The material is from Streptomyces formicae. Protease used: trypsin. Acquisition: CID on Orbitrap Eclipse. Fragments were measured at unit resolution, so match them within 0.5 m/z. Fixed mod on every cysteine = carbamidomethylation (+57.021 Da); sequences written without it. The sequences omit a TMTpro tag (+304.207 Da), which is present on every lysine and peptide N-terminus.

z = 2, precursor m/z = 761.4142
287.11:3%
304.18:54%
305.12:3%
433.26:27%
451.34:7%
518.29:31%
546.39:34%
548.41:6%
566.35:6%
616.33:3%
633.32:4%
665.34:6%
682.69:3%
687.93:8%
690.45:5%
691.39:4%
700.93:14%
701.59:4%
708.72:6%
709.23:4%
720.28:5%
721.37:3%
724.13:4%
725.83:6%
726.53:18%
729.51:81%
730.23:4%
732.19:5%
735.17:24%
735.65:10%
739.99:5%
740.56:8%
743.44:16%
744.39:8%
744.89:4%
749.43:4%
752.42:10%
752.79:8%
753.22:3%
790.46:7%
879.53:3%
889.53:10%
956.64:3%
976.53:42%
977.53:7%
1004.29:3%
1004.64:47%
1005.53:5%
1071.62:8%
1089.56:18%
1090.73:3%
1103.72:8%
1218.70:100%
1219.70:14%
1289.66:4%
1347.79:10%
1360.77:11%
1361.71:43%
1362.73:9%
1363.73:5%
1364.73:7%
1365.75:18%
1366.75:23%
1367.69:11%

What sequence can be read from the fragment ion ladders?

The precursor is at m/z 761.4142, its charge is 2+, and its neutral mass is 1520.814 Da.

y ions read from the C-terminal end; the starting point is water plus a proton (19.018):
y2 304.18: +285.16 = a mass that would fit E + R, or V + W
y4 518.29: +214.11 = a mass that would fit D + V, or L/I + T
y5 633.32: +115.03 = D
y7 879.53: +246.21 = a mass that would fit D + M, or F + V, or M(+15.99) + V
y8 976.53: +97.00 = P
y9 1089.56: +113.03 = L/I
How far from the last y ion to MH+? 432.26 = Q with the terminal +304.21

b series, N-terminal residue first, counted from a proton (1.007):
b1 433.26: +432.25 = Q with the terminal +304.21
b2 546.39: +113.13 = L/I
b4 790.46: +244.07 = a mass that would fit D + E, or F + P, or L/I + M, or M(+15.99) + P
b5 889.53: +99.07 = V
b6 1004.64: +115.11 = D
b7 1103.72: +99.08 = V
b8 1218.70: +114.98 = D
b9 1347.79: +129.09 = E
Delta mass, final b ion to full peptide (MH+ minus water): 156.02 = R

The complement of y 879.53 lies 147.16 from b 790.46: F

The peptide that matches is QLPFVDVDER, with a calculated mass of 1520.816 Da. These steps cannot tell L from I.

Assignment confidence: very strong, 99%
Fragment matches: 287.11 y2-NH3; 304.18 y2; 433.26 b1; 518.29 y4; 546.39 b2; 616.33 y5-NH3; 633.32 y5; 752.42 prec-H2O^2+; 790.46 b4; 879.53 y7; 889.53 b5; 976.53 y8; 977.53 y8 isotope; 1004.64 b6; 1005.53 b6 isotope; 1071.62 y9-H2O; 1089.56 y9; 1090.73 y9 isotope; 1103.72 b7; 1218.70 b8; 1219.70 b8 isotope; 1347.79 b9